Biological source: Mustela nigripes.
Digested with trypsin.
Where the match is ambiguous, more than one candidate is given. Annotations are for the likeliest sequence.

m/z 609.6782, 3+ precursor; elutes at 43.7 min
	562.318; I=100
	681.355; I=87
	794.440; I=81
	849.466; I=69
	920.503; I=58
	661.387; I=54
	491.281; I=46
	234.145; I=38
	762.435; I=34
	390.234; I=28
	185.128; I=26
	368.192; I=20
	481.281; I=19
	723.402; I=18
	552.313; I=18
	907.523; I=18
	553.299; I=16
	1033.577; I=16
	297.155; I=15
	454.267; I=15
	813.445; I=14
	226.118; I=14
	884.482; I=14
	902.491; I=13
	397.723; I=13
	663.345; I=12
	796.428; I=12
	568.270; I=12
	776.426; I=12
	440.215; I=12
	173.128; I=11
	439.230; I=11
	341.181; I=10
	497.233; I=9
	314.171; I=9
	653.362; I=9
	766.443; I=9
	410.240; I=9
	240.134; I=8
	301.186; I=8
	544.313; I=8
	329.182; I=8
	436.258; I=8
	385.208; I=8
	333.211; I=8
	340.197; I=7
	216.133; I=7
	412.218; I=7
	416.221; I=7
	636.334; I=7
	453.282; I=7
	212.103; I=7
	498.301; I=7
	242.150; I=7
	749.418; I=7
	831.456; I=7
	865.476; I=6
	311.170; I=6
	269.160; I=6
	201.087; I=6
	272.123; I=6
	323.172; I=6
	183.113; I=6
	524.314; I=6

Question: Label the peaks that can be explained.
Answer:
y6	562.318
b8	681.355
b9	794.440
y9	849.466
y10	920.503
y7	661.387
y5	491.281
y2	234.145
y8	762.435
y4	390.234
b2	185.128
b6	481.281
b7	552.313
b10	907.523
internal PAAAEL	553.299
y11	1033.577
internal AGPA	297.155
y18-NH3++	813.445
internal AGP	226.118
y10-H2O	902.491
b8-H2O	663.345
b9-H2O	776.426
internal PAAAE	440.215
internal AEL	314.171
a8	653.362
a9	766.443
b5	410.240
internal PAA	240.134
y6-H2O	544.313
internal VATG	329.182
internal AAEL	385.208
y3	333.211
y2-H2O	216.133
a6	453.282
b3	242.150
y9-H2O	831.456
internal PAAA	311.170
internal AE	201.087
internal AAE	272.123

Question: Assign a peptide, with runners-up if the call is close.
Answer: {"LAGPAAAELLASTVATGVSK": 0.99}

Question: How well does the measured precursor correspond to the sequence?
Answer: Compared with the calculated m/z (609.6789), the error amounts to -1.2 ppm.

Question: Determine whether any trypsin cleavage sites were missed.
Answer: Missed cleavages: none.